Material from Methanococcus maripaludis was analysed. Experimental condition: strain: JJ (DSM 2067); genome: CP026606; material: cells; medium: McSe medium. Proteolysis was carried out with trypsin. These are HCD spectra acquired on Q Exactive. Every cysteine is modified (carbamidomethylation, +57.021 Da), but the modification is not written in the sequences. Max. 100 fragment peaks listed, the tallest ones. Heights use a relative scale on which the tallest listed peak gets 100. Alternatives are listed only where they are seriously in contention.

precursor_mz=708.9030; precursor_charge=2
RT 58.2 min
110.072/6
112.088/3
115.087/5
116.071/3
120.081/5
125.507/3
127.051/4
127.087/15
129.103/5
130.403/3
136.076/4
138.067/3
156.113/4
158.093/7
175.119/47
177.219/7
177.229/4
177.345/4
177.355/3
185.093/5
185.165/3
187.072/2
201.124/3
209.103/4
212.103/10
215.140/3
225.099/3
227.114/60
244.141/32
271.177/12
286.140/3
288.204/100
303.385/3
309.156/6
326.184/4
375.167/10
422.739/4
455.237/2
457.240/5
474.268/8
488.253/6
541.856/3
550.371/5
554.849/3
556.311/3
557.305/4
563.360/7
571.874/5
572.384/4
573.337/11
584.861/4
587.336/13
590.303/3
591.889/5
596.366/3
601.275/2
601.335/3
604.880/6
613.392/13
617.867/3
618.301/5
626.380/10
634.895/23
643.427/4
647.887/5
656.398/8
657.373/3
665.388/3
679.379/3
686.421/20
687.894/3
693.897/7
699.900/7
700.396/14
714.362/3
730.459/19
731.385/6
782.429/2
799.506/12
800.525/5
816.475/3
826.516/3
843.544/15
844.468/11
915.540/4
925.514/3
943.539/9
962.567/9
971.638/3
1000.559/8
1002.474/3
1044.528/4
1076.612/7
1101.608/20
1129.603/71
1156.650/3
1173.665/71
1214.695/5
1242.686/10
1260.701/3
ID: SRPNYIIVGEIR
Certainty: confident
Alternative assignments: none
Modified residues: none
Calculated monoisotopic mass: 1415.7885 Da
Intensity explained: 68%
Cleavages seen: 11 of 11
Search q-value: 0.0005
Neutral mass: 1415.791 Da
Stretches of unproven order: none
Peaks accounted for: y1 (175.119), y2 (288.204), y4 (474.268), y5 (573.337), y6 (686.421), y7 (799.506), y8 (962.567), y9 (1076.612), y10 (1173.665), y10^2 (587.336), y11^2 (665.388), b2 (244.141), b4 (455.237), b5 (618.301), b6 (731.385), b7 (844.468), b7^2 (422.739), b8 (943.539), b9 (1000.559), b10 (1129.603), b11 (1242.686), y1-NH3 (158.093), y2-NH3 (271.177), y4-NH3 (457.240), y5-NH3 (556.311), b2-NH3 (227.114), b5-NH3 (601.275), b6-NH3 (714.362), a5 (590.303), a7 (816.475), a8 (915.540), a10 (1101.608), a11 (1214.695), precursor-H2O^2 (699.900), precursor-NH3^2 (700.396), GE internal (187.072), PN internal (212.103), VGE internal (286.140), PNY internal (375.167), PNYI internal (488.253), PNYII internal (601.335), immonium R-NH3 (112.088), immonium Y (136.076)